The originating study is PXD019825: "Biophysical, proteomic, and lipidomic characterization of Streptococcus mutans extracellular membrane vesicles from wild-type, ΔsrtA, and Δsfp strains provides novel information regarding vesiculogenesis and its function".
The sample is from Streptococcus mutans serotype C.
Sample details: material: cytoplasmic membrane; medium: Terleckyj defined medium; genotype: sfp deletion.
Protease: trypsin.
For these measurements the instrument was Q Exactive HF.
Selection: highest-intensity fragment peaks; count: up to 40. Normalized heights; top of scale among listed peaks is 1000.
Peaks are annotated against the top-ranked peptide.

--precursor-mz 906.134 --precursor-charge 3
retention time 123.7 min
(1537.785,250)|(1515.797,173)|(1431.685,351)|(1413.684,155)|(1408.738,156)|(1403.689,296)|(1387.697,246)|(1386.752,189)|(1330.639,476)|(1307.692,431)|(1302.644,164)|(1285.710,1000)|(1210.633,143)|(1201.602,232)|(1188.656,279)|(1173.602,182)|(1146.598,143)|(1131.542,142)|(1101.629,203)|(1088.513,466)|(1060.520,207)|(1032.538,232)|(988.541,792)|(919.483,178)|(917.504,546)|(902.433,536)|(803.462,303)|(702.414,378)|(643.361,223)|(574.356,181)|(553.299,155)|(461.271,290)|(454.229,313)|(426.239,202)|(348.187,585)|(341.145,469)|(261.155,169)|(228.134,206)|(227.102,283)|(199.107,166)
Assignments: none
Possible identities: unassigned
Measured neutral mass: 2715.380 Da